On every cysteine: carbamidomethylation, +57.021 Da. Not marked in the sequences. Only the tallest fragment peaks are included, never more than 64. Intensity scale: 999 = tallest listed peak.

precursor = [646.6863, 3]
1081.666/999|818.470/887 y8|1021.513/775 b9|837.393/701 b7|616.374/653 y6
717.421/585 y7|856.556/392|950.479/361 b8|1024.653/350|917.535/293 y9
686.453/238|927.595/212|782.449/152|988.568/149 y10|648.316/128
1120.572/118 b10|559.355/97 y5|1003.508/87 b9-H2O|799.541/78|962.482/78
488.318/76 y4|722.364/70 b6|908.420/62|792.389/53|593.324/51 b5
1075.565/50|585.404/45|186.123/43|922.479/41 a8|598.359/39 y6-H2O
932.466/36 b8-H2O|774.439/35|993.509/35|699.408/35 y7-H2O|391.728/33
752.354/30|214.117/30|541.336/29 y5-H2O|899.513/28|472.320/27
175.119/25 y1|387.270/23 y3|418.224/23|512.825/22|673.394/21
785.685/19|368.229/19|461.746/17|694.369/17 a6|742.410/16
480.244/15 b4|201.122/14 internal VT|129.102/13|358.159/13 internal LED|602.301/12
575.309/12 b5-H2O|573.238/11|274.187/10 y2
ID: KTSYLEDIAVTTGATLVR
Estimated confidence: firm
Lower-ranked matches: none
Modified residues: none
Formula: C85H144N22O29
Calculated monoisotopic mass: 1937.0470 Da
Mass error: -5.1 ppm
Explained intensity: 61%
Source protein: Uncharacterized protein (PPAR00522_LOCUS17685, A0A7S0VJG3)
Measured neutral mass: 1937.037 Da
Order not shown by the fragments: K1-Y4

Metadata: The sample was prepared from Polytomella sp. SAG 198.80. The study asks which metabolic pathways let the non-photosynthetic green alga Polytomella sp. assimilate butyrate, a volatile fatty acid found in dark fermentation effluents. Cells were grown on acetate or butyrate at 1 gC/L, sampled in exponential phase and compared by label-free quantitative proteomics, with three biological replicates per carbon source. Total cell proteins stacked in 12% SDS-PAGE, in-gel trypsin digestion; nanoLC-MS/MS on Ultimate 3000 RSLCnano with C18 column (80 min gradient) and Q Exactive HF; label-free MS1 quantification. The sample: strain: SAG 198.80; material: cells; medium: HAP medium with acetate (1 gC/L); time: exponential growth phase. The sample was digested using trypsin. Instrument of acquisition: Q Exactive HF.